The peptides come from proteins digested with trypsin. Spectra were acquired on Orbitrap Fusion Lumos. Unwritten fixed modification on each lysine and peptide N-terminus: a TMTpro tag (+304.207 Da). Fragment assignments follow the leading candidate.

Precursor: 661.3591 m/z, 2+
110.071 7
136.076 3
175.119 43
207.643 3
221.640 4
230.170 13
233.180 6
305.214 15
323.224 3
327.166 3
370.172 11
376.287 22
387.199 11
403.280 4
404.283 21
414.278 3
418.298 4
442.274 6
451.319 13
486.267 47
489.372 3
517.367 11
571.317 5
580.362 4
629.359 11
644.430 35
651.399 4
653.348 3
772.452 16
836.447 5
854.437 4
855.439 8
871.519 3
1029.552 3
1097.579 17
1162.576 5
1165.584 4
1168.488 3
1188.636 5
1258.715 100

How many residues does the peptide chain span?
It contains 9 residues.

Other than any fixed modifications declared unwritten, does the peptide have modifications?
Reportable modification: yes; oxidation on M3.

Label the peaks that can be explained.
y1	175.119
y3	387.199
y4	486.267
b1	404.283
b2	517.367
b5	836.447
y3-NH3	370.172
y8-CH4SO	854.437
b5-CH4SO	772.452
b6-CH4SO	871.519
a1	376.287
a2	489.372
precursor-CH4SO²⁺	629.359
tag ion	305.214

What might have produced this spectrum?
{"VLM[Oxidation]GDVPDR": "99%"}

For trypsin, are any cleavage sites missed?
None were missed.

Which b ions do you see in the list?
b1, b2 and b5.

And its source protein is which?
Family with sequence similarity 98, member C (Fam98c, E9PYD1), residues 298 to 306.